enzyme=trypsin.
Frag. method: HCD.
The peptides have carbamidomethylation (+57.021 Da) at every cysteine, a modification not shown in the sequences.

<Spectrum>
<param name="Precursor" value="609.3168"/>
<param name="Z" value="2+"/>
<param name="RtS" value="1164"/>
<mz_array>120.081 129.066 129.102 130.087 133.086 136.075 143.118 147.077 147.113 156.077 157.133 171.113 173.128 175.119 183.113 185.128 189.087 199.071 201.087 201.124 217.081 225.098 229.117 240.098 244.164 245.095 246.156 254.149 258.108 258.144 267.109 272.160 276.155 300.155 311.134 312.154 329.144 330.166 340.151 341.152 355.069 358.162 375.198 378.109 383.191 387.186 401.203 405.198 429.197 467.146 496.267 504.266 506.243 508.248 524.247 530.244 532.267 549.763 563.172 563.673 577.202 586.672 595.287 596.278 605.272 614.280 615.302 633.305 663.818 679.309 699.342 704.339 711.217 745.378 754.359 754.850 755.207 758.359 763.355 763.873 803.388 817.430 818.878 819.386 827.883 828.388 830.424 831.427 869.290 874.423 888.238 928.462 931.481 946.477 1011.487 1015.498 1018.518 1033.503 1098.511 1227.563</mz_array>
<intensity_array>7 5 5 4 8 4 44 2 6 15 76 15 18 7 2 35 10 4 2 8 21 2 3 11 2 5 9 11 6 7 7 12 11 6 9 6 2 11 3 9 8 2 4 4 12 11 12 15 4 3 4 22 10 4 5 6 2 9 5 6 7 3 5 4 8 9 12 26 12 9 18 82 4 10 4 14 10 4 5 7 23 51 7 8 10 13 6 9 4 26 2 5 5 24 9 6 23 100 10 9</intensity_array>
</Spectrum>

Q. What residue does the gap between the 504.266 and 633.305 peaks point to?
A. Between the peaks lies a gap of 129.039, matching glutamate (E), for which the residue mass is 129.043.

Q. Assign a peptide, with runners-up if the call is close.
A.
* ALSQ[+0.9840]LAEVEEK (prob. 99%)

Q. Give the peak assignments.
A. {"y1-H2O": 129.102, "y1-NH3": 130.087, "y1": 147.113, "a2": 157.133, "internal LS-CO": 173.128, "internal LS-H2O": 183.113, "b2": 185.128, "internal SQ[+0.9840]-CO": 189.087, "internal SQ[+0.9840]-H2O": 199.071, "internal AE": 201.087, "internal LS": 201.124, "internal SQ[+0.9840]": 217.081, "internal EV": 229.117, "a3": 244.164, "b3-H2O": 254.149, "y2-H2O": 258.144, "b3": 272.160, "y2": 276.155, "internal AEV": 300.155, "internal LSQ[+0.9840]-H2O": 312.154, "internal LSQ[+0.9840]": 330.166, "internal EVE-H2O": 340.151, "internal EVE": 358.162, "b4-H2O": 383.191, "y3-H2O": 387.186, "b4": 401.203, "y3": 405.198, "internal AEVE": 429.197, "y4": 504.266, "y9-H2O 2+": 508.248, "y5-H2O": 615.302, "y5": 633.305, "y6": 704.339, "y7": 817.430, "y8-H2O": 928.462, "y8": 946.477, "y9-H2O": 1015.498, "y9": 1033.503}

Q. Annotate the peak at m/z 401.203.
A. m/z 401.203 is b4: the first 4 residues (ALSQ), charge 1+.